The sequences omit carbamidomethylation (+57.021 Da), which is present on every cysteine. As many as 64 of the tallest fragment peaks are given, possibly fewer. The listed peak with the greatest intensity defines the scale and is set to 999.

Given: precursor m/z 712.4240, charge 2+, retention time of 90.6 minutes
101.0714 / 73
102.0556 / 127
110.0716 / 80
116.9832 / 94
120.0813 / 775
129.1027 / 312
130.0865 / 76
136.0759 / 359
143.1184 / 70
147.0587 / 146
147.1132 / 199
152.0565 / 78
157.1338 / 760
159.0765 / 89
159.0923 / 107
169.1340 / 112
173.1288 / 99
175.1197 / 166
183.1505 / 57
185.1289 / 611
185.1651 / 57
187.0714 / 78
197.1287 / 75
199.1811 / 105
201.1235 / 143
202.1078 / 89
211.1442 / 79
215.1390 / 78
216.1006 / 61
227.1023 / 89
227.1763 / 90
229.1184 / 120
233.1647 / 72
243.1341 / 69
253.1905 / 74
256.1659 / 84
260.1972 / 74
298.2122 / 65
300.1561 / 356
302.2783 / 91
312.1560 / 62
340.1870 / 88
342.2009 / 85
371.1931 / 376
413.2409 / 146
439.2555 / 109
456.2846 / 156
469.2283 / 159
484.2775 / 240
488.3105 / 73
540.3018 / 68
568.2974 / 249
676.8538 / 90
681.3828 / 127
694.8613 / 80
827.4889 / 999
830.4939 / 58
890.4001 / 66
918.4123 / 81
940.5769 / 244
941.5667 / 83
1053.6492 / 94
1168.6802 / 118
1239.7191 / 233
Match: AIADLLPEIEVIK, 99%
PTMs: none
Elemental formula: C66H114N14O20
Calculated monoisotopic mass: 1422.8334 Da
Precursor mass error: +0.0 ppm
Intensity explained: 68%
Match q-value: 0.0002
Protein: Mg-protoporphyrin IX chelatase (chlI, D1J7A0)
Protein positions: 57-69
Protein's organism: Ectocarpus siliculosus
Measured neutral mass: 1422.833 Da
Order not fixed by the main ion series: A1-I2, P7-I9, E10-V11
Annotated peaks: 147.1132 y1, 260.1972 y2, 488.3105 y4, 827.4889 y7, 940.5769 y8, 1053.6492 y9, 1168.6802 y10, 1239.7191 y11, 185.1289 b2, 256.1659 b3, 371.1931 b4, 484.2775 b5, 129.1027 y1-H2O, 130.0865 y1-NH3, 157.1338 a2, 456.2846 a5, 159.0765 int(AD-CO), 183.1505 int(LP-CO), 187.0714 int(AD), 199.1811 int(LL-CO), 201.1235 int(DL-CO), 211.1442 int(LP), 215.1390 int(EI-CO), 227.1023 int(PE), 227.1763 int(LL), 229.1184 int(DL), 243.1341 int(EI), 300.1561 int(IAD), 340.1870 int(LPE), 342.2009 int(DLL), 413.2409 int(IADL), 439.2555 int(DLLP), 469.2283 int(PEIE), 568.2974 int(PEIEV), 681.3828 int(PEIEVI), 102.0556 immonium E

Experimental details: The material is from Ectocarpus siliculosus. Recorded for this sample: strain: Ec32; material: histones from isolated nuclei; extract: acid-extracted histones, SDS-PAGE gel band, protease digest. Proteolytic enzyme: trypsin. Fragmentation: HCD; instrument: Q Exactive HF-X.